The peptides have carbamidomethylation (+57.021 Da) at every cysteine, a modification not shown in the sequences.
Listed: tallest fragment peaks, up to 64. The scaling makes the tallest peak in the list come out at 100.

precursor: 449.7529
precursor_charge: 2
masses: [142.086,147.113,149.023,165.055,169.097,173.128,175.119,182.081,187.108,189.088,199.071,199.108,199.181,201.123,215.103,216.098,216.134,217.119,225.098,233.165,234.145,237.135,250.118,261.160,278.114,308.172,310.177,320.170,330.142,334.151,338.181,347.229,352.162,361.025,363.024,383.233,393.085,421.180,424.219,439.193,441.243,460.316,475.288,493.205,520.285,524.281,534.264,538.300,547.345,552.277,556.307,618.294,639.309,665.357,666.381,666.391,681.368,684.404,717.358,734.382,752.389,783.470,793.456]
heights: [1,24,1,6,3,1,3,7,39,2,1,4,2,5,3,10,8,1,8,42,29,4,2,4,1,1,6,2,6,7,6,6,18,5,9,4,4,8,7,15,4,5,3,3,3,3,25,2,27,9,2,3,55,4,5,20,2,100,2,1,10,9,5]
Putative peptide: DVHSIISK
Posterior probability: 99%
Alternative assignments: -
Mods: none; Formula: C39H67N11O13; Monoisotopic mass: 897.4920 Da; Error: -0.8 ppm; Explained intensity: 65%; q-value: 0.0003; Species: Caenorhabditis elegans; Stretches of unproven order: none
Assigned peaks: 147.113 y1, 234.145 y2, 347.229 y3, 460.316 y4, 547.345 y5, 684.404 y6, 783.470 y7, 215.103 b2, 352.162 b3, 439.193 b4, 552.277 b5, 665.357 b6, 752.389 b7, 216.134 y2-H2O, 217.119 y2-NH3, 666.391 y6-H2O, 383.233 y7-H2O++, 334.151 b3-H2O, 421.180 b4-H2O, 534.264 b5-H2O, 734.382 b7-H2O, 187.108 a2, 524.281 a5, 441.243 parent-NH3++, 173.128 int SI-CO, 201.123 int SI, 225.098 int HS, 237.135 int VH, 320.170 int HSI-H2O, 338.181 int HSI

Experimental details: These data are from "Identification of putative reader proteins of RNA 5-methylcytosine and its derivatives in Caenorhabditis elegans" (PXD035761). The sample comes from Caenorhabditis elegans. The sample: material: whole worm lysate, RNA bait pulldown; time: gravid adult; medium: NGM plates with E. coli HB101. Enzyme: trypsin. The mass spectrometer was Q Exactive. Peaks come from MaxQuant's processed lists, in which most multiply charged fragments are given as 1+.